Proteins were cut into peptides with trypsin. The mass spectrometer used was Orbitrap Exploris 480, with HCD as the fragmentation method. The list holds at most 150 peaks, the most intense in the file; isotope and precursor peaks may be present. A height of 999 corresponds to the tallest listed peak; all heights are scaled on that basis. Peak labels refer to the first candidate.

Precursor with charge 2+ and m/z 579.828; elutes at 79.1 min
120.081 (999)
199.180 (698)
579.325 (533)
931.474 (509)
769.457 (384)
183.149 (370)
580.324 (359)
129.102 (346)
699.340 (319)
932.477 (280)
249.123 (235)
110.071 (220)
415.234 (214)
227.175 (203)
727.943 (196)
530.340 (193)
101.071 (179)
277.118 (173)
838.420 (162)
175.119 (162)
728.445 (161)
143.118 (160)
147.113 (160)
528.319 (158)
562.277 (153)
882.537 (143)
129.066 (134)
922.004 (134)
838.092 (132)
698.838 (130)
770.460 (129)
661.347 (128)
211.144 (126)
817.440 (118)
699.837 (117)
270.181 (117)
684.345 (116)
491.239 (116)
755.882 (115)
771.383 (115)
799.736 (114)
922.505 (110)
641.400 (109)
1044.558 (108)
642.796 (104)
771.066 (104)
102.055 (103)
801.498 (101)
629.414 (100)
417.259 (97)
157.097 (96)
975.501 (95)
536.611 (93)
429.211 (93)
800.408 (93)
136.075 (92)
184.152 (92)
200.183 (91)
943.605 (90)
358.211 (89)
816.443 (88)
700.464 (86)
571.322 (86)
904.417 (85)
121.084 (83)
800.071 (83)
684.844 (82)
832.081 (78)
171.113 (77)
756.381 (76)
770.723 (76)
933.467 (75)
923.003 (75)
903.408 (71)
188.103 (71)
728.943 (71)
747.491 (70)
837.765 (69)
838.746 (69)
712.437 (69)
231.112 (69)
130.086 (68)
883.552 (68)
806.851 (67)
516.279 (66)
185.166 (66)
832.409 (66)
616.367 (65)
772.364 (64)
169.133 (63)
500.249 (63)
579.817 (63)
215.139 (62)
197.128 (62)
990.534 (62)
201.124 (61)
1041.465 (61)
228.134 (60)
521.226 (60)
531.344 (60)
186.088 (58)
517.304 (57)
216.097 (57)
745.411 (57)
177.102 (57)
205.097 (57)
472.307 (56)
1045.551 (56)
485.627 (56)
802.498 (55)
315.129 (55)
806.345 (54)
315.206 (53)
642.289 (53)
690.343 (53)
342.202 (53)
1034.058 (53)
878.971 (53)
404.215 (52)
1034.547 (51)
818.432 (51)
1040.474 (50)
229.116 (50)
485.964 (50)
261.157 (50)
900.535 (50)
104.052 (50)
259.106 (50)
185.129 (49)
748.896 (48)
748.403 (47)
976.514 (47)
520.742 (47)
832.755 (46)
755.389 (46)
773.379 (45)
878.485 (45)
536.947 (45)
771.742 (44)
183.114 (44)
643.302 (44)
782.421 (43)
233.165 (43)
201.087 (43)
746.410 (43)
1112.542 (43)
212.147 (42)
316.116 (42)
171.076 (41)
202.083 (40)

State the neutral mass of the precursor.
It comes to 1157.641 Da, via (m/z − 1.00728) × 2.

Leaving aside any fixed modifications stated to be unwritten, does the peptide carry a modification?
Nope.

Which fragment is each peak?
ion	m/z
y1 +K	147.11
y3 +GG	261.16
y4 +P	358.21
y5 +G	415.23
y6 +I	528.32
y7 +I	641.40
y8 +A	712.44
y9 +G	769.46
y10 +I	882.54
b2 +EF	277.12
y1-H2O	129.10
y1-NH3	130.09
b2-H2O	259.11
b4-H2O	429.21
b5-H2O	500.25
a1	102.06
a2	249.12
precursor-NH3(2+)	571.32
immonium F	120.08
immonium F M+1	121.08
y9 M+1	770.46

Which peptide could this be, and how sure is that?
EFIGAIIGPGGK 0.99
Likely co-fragmented peptide: VGLINSGGESHGESDLRDAVVTAVINKR [z=5] - b2 157.10, y1 175.12, b3 270.18, y3 417.26, y4 530.34, y5 629.41, y7 801.50